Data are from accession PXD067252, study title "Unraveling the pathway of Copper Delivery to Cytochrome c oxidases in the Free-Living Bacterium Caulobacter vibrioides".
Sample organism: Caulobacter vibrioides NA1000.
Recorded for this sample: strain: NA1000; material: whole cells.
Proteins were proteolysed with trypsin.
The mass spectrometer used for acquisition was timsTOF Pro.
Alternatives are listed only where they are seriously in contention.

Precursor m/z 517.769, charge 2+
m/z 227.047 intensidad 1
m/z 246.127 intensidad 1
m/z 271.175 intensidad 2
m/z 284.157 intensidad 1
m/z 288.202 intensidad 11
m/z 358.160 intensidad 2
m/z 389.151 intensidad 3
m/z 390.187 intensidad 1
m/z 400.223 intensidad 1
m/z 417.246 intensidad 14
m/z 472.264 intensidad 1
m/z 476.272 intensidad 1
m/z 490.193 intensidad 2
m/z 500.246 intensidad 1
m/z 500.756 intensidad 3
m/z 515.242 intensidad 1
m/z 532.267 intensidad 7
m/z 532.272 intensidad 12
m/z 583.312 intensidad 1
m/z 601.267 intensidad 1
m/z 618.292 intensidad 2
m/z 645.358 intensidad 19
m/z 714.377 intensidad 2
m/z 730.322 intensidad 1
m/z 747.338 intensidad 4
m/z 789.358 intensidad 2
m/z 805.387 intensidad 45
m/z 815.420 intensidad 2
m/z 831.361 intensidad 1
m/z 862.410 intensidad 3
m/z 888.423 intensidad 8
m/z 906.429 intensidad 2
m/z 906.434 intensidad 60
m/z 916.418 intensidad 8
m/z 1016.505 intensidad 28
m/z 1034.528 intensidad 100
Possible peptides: {"KTC(cam)LDELR": "99%"}
Explained intensity: 80%
Bonds covered: 6 of 7
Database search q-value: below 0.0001
Source protein: Stalk cross-band protein StpD (stpD, A0A0H3C9Z9)
Protein positions: 231-238
Measured neutral mass: 1033.523 Da
Order taken from the database: L7-R8
Labelled peaks: 271.175 [y(2)-17], 288.202 [y(2)], 358.160 [internal LDE], 389.151 [internal C(cam)LD], 400.223 [y(3)-17], 417.246 [y(3)], 515.242 [y(4)-17], 532.272 [y(4)], 601.267 [b(5)-17], 618.292 [b(5)], 645.358 [y(5)], 747.338 [b(6)], 805.387 [y(6)], 888.423 [y(7)-18], 906.434 [y(7)], 1034.528 [precursor]